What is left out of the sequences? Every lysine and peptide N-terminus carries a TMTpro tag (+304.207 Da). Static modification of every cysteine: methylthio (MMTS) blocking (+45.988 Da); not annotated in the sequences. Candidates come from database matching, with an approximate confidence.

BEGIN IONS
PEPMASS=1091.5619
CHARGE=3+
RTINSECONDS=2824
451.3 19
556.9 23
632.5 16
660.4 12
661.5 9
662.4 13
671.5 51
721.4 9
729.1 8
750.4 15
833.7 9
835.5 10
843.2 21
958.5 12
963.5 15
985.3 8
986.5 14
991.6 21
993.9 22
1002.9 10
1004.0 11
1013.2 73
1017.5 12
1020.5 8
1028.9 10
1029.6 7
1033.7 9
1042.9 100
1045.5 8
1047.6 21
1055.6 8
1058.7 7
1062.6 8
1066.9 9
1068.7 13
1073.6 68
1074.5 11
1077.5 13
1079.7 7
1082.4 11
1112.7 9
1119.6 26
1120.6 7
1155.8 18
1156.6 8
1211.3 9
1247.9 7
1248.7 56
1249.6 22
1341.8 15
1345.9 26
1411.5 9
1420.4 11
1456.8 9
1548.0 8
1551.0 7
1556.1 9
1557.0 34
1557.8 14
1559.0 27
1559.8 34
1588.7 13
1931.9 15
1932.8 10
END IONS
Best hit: EGTENQGVEPQDEVDGGDTQKK - 99%
Chemical formula: C118[13C]21H225N31[15N]6O52 | Bonds covered: 12 of 21 | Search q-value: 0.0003 | From protein: 1-phosphatidylinositol 3-phosphate 5-kinase (PIKFYVE, Q9Y2I7) | Organism: Homo sapiens | Measured neutral mass: 3271.664 Da
Labelled peaks: 451.3 = y1, 556.9 = y4(2+), 671.5 = y7(2+), 721.4 = b4, 835.5 = b5, 843.2 = y10(2+), 963.5 = b6, 1004.0 = y13-H2O(2+), 1013.2 = y13(2+), 1020.5 = b7, 1068.7 = y14-H2O(2+), 1077.5 = y14(2+), 1112.7 = y4, 1119.6 = b8, 1120.6 = b8 isotope, 1155.8 = y16(2+), 1248.7 = b9, 1249.6 = b9 isotope, 1341.8 = y7, 1411.5 = b21(2+) or y21-H2O(2+), 1420.4 = y21(2+), 1456.8 = y8, 1588.7 = b12, 1931.9 = b15, 1932.8 = b15 isotope

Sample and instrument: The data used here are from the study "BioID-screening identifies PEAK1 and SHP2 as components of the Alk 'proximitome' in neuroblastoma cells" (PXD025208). Species of origin: Homo sapiens. Experimental condition: strain: neuroblastoma cell line expressing inducible ALK-BirA*; material: cells; extract: streptavidin pull-down of biotinylated proteins. Proteins were digested with trypsin. These are CID spectra acquired on Orbitrap Fusion Lumos. Fragment tolerance: 0.5 m/z.